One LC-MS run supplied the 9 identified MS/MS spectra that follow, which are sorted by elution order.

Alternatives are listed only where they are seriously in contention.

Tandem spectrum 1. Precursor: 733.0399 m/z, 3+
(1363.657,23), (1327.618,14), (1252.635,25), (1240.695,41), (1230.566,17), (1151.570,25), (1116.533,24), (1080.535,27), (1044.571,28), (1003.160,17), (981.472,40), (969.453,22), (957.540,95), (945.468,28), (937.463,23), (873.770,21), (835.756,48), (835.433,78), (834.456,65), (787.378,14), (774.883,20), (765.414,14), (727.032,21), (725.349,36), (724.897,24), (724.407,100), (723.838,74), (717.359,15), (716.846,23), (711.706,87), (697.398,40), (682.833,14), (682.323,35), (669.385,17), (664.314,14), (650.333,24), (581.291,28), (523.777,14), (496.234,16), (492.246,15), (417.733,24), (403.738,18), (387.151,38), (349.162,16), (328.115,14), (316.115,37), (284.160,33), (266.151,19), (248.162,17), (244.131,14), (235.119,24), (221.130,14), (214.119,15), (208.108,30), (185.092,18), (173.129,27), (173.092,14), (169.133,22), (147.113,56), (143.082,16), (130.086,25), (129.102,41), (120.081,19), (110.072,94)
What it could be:
* GRVSVPTHPDDVGDASLTM[Oxidation]VK	90%
Peaks accounted for: 110.072 H immonium; 129.102 y1-H2O; 130.086 y1-NH3; 147.113 y1; 266.151 int(SVP-H2O); 284.160 int(SVP); 328.115 int(PDD); 387.151 int(DDVG); 417.733 b8++; 523.777 b10++; 581.291 b11++; 650.333 b13-H2O++; 682.323 y13++; 697.398 b7; 711.706 prec-CH4SO+++; 716.846 b14++; 727.032 prec-H2O+++; 765.414 y7; 787.378 b16-NH3++; 834.456 b8; 937.463 y9; 1151.570 y11; 1363.657 y13

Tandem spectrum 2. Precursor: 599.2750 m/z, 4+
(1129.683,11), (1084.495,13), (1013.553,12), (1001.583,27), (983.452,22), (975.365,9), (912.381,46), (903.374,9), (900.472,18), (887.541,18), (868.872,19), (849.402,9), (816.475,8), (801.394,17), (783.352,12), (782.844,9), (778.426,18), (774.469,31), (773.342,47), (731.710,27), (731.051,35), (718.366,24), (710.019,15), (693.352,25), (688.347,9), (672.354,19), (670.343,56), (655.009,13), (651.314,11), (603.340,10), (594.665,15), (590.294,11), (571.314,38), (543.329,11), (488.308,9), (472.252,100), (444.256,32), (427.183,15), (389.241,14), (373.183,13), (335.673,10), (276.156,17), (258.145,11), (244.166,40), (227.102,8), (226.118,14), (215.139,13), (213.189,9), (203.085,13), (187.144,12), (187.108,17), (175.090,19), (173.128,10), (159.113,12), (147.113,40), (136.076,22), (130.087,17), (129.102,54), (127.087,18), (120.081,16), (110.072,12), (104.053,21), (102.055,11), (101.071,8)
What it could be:
* RESVVSGDDRAEEDMDDVLEK	99%
Peaks accounted for: 102.055 E immonium; 104.053 M immonium; 129.102 y1-H2O; 130.087 y1-NH3; 147.113 y1; 258.145 y2-H2O; 276.156 y2; 373.183 b3; 389.241 y3; 444.256 a4; 472.252 b4; 488.308 y4; 543.329 a5; 571.314 b5; 603.340 y5; 651.314 b12++; 718.366 y6; 773.342 b14++; 782.844 y13++; 783.352 y13++ isotope; 849.402 y7; 868.872 y15++; 903.374 y16-H2O++; 912.381 y16++; 1084.495 b10-NH3

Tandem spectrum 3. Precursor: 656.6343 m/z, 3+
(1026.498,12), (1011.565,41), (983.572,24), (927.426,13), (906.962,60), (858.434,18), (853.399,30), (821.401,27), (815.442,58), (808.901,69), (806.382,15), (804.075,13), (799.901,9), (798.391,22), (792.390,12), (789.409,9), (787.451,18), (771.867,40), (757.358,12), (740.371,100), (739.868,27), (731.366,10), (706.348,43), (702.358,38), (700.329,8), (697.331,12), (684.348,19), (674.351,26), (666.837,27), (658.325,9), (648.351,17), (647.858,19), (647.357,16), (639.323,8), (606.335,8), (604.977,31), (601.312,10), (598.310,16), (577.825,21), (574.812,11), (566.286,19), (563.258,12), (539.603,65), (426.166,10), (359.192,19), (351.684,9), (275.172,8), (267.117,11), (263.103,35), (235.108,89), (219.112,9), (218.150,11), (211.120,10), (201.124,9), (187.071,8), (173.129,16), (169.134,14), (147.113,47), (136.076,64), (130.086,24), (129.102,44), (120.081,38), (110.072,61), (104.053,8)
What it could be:
* DFYMTDSISRASQTM[Oxidation]AK	90%
Peaks accounted for: 104.053 M immonium; 120.081 F immonium; 129.102 y1-H2O; 130.086 y1-NH3; 136.076 Y immonium; 147.113 y1; 201.124 y2-NH3; 218.150 y2; 235.108 a2; 263.103 b2; 426.166 b3; 598.310 y11++; 674.351 y13-CH4SO++; 706.348 y13++; 739.868 y14-CH4SO++; 771.867 y14++; 821.401 y15-CH4SO++; 853.399 y15++
Likely also present: ARPEFTLPVHFYGRVEHTSQGAK, charge 4, m/z 657.59; its peaks: 275.172 y3; 601.312 b5; 702.358 b6; 815.442 b7; 1011.565 b9

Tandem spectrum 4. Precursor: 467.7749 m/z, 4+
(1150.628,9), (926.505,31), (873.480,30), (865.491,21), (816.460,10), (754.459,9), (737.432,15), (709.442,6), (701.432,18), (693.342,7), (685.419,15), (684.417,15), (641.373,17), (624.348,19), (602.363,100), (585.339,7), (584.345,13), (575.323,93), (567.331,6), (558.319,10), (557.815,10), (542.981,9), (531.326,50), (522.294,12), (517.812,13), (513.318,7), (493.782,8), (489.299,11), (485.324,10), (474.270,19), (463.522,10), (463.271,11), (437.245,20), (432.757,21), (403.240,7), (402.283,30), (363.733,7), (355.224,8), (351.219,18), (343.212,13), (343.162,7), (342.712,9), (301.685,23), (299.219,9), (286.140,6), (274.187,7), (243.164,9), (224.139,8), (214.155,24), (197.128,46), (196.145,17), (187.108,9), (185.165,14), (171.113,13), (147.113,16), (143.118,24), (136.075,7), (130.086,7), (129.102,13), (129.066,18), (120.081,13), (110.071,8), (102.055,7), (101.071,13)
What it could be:
* QISVRGIAGLGDVAEVRK	99%
Peaks accounted for: 101.071 a1; 102.055 E immonium; 129.066 int(AG); 129.102 y1-H2O; 130.086 y1-NH3; 143.118 int(GI-CO); 147.113 y1; 171.113 int(GI); 187.108 int(SV); 214.155 a2; 224.139 b2-H2O; 286.140 int(LGD); 301.685 y5++; 343.162 int(GLGD); 343.212 int(SVR); 351.219 y6++; 402.283 y3; 432.757 b9-H2O++; 437.245 y8++; 463.271 prec-H2O++++; 463.522 prec-NH3++++; 489.299 b10-H2O++; 493.782 y9++; 513.318 y4-H2O; 517.812 b11-H2O++; 522.294 y10++; 531.326 y4; 542.981 y16+++; 557.815 y11++; 558.319 y11++ isotope; 567.331 b5-NH3; 575.323 b12-H2O++; 585.339 y5-NH3; 602.363 y5; 624.348 b6-NH3; 641.373 b6; 701.432 y6; 737.432 b7-NH3; 754.459 b7; 816.460 y7; 865.491 b9-NH3; 873.480 y8; 1150.628 b12-NH3

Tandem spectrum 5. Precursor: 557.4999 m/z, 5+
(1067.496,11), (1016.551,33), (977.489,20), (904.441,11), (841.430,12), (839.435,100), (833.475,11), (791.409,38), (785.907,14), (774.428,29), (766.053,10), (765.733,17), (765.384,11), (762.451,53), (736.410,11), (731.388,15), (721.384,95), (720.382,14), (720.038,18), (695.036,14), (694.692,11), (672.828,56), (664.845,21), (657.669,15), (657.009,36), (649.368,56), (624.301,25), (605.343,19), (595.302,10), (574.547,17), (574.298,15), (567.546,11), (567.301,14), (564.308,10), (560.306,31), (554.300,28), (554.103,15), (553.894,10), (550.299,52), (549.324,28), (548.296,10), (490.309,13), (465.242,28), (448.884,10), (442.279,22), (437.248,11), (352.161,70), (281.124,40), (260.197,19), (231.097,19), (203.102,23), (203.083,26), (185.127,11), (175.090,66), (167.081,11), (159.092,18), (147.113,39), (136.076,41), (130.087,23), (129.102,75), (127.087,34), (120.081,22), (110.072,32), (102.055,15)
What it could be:
* YRALASEWKPEIRLPSGSDHVMLK	90%
Peaks accounted for: 102.055 E immonium; 110.072 H immonium; 129.102 y1-H2O; 130.087 y1-NH3; 136.076 Y immonium; 147.113 y1; 159.092 W immonium; 260.197 y2; 490.309 y4; 553.894 prec-H2O^5; 554.103 prec-NH3^5; 554.300 prec-NH3^5 isotope; 560.306 y15+++; 791.409 b7; 977.489 b8

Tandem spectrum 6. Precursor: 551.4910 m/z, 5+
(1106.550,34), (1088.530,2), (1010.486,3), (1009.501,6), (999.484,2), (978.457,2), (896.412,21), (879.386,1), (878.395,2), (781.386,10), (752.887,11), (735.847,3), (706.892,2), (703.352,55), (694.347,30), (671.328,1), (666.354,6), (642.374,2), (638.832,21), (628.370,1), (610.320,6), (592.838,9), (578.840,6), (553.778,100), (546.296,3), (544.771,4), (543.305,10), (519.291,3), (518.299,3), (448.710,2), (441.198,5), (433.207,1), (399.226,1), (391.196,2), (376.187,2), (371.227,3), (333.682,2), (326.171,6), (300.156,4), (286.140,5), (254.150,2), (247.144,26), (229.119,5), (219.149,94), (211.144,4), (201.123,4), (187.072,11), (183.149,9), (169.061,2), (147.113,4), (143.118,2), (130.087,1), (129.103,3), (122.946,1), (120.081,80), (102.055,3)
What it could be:
* VRGRLYPWGVVEVENPEHNDFLK	90%
Peaks accounted for: 102.055 E immonium; 120.081 b2-NH3++; 129.103 y1-H2O; 130.087 y1-NH3; 147.113 y1; 543.305 b9++; 592.838 b10++; 642.374 b11++; 671.328 y11++; 706.892 b12++; 735.847 y12++; 999.484 y8
Likely also present: FVEGLPINDFSREK, charge 3, m/z 550.96; its peaks: 247.144 b2; 376.187 b3; 433.207 b4; 519.291 y4; 546.296 b5; 666.354 y5; 781.386 y6

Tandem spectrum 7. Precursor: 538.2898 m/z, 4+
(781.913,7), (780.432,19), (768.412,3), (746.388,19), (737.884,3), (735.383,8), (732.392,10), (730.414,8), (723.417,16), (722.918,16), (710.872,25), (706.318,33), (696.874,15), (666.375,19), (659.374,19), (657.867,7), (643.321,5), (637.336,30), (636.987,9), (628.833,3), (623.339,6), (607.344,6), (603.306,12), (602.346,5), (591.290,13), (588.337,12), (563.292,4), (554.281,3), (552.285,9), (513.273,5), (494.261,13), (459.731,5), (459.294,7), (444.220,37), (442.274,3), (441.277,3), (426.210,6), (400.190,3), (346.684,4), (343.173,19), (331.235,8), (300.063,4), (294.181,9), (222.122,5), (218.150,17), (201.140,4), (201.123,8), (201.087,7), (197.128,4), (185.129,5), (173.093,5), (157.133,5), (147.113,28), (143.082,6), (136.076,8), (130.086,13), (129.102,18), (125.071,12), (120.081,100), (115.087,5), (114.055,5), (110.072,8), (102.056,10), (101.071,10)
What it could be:
* RADTFDLQRIGFAAEQLAK	99%
Peaks accounted for: 101.071 Q immonium; 102.056 E immonium; 115.087 int(AA-CO); 120.081 F immonium; 129.102 y1-H2O; 130.086 y1-NH3; 143.082 int(AA); 147.113 y1; 157.133 int(LA-CO); 173.093 int(AE-CO); 185.129 int(LA); 201.087 int(AE); 201.123 y2-NH3; 218.150 y2; 331.235 y3; 343.173 b3; 426.210 b4-H2O; 444.220 b4; 459.294 y4; 552.285 b9++; 563.292 a5; 588.337 y5; 591.290 b5; 602.346 y11++; 637.336 b11++; 657.867 y12-NH3++; 659.374 y6; 666.375 y12++; 706.318 b6; 710.872 b12++; 722.918 y13++; 723.417 y13++ isotope; 730.414 y7; 746.388 b13++; 780.432 y14++; 781.913 b14++

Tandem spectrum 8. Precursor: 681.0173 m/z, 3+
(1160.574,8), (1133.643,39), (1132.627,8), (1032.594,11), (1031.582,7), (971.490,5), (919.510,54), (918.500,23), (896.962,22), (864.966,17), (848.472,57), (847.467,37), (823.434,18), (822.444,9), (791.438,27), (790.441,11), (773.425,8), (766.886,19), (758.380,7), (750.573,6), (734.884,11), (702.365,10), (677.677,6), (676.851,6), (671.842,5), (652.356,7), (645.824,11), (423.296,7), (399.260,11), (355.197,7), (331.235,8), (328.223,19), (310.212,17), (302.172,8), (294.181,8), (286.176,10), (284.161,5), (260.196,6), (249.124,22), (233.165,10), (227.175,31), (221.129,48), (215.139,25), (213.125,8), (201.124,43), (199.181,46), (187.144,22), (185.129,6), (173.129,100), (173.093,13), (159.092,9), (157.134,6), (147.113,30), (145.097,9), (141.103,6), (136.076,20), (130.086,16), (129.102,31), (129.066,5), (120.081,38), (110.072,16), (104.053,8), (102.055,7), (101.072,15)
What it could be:
* TFFIEIGEPRLVEM[Oxidation]SEK	90%
Peaks accounted for: 102.055 E immonium; 104.053 M immonium; 120.081 F immonium; 129.102 y1-H2O; 130.086 y1-NH3; 147.113 y1; 173.093 y3-H2O++; 221.129 a2; 249.124 b2; 645.824 y11++; 652.356 b11++; 702.365 y12++; 734.884 y13-CH4SO++; 758.380 y13-NH3++; 766.886 y13++; 823.434 y14++; 864.966 y15-CH4SO++; 896.962 y15++

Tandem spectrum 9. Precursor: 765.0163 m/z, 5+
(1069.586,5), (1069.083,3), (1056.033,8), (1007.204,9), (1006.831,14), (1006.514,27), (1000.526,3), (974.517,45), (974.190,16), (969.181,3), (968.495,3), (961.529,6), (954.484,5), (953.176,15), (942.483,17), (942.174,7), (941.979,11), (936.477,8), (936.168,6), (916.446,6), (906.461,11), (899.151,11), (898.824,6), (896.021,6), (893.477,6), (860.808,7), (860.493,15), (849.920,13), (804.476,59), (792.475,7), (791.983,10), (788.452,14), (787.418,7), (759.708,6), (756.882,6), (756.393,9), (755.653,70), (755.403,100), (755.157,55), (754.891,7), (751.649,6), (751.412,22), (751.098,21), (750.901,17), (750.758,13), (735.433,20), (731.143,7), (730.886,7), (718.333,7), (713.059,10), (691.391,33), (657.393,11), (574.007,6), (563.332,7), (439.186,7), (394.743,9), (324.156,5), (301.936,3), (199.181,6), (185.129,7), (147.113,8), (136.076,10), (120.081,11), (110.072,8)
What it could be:
* LIQHAQIPPEDSEIITNMAHLGVPIVTDSTLRRR	90%
Peaks accounted for: 110.072 H immonium; 199.181 a2; 324.156 int(PPE); 394.743 y6++; 439.186 int(PPED); 563.332 b5; 574.007 y15+++; 657.393 y11++; 691.391 b6; 713.059 y19+++; 735.433 y13++; 750.758 y20+++; 751.098 y20+++ isotope; 788.452 y21+++; 791.983 y14++; 804.476 b7; 860.493 y15++; 893.477 b16++; 896.021 y16++; 898.824 y24+++; 899.151 y24+++ isotope; 941.979 b17-NH3++; 942.483 b17-NH3++ isotope; 961.529 y17++; 974.190 y26+++; 974.517 y26+++ isotope; 1006.514 y27+++; 1069.083 y19++; 1069.586 y19++ isotope

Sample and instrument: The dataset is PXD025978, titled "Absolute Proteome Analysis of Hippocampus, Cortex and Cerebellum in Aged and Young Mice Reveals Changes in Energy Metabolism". Biological source: Mus musculus. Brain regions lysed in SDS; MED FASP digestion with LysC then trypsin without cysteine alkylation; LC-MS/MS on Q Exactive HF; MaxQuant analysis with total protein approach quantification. Recorded for this sample: strain: C57BL/10J; extract: SDS lysate, MED FASP LysC and trypsin digest. The protease used was trypsin. Instrument = Q Exactive HF; fragmentation = HCD.